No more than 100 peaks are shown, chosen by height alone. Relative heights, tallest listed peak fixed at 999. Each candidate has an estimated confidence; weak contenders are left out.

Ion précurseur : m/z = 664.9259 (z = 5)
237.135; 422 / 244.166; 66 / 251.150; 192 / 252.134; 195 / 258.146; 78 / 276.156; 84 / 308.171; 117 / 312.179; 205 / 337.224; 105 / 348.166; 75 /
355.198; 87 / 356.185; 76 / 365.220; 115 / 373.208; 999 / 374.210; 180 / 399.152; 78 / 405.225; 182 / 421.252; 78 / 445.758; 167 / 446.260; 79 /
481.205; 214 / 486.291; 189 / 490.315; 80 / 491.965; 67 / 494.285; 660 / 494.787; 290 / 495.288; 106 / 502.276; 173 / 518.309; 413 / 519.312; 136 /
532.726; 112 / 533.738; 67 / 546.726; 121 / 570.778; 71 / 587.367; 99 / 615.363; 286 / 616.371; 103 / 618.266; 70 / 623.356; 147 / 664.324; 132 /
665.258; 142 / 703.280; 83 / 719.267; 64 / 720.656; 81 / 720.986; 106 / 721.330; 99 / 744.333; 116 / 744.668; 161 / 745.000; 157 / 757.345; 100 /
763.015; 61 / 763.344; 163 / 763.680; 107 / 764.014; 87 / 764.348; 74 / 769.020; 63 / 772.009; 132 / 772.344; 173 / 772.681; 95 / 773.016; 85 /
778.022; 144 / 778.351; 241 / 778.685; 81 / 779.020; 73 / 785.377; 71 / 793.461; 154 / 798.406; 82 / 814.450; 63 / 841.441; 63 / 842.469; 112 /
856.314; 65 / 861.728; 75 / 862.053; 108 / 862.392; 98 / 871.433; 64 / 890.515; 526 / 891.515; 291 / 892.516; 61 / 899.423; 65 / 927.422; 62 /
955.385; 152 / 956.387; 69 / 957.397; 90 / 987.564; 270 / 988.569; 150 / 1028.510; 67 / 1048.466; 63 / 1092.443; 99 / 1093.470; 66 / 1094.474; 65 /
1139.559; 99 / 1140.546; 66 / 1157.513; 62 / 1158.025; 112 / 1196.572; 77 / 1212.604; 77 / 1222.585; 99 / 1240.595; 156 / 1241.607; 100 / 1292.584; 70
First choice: HVEDHCHVHPDADGYRPPVATPPGIHIPEK
Reliability: 0.90
Competing matches: -
PTMs: none
Mass error: -0.4 ppm
Cleavages seen: 12 of 29
Precursor neutral mass: 3319.593 Da
Order not shown by the fragments: H1-V2, E3-D4, C6-V8, H9-V19, A20-T21, G24-I25, E29-K30
Peak assignments: b2 at 237.135, internal PPG at 252.134, y2-18 at 258.146, y2 at 276.156, internal GIH at 308.171, y5^2 at 312.179, b3-18 at 348.166, y3-18 at 355.198, y3-17 at 356.185, internal PPVA at 365.220, y3 at 373.208, y3 iso1 at 374.210, internal PDAD at 399.152, internal PGIH at 405.225, y8^2 at 445.758, y8^2 iso1 at 446.260, b4 at 481.205, y4 at 486.291, y9^2 at 494.285, y9^2 iso1 at 494.787, y9^2 iso2 at 495.288, internal PPGIH at 502.276, internal PGIHI at 518.309, internal PGIHI iso1 at 519.312, internal PPGIHI at 615.363, internal PPGIHI iso1 at 616.371, b5 at 618.266, y5 at 623.356, b19^3 at 721.330, y7 at 793.461, y8 at 890.515, y8 iso1 at 891.515, y8 iso2 at 892.516, b8 at 957.397, y9 at 987.564, y9 iso1 at 988.569

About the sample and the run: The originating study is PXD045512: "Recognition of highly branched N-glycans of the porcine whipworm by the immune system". organism=Trichuris suis. The proteins were cleaved with trypsin. MS used: Q Exactive.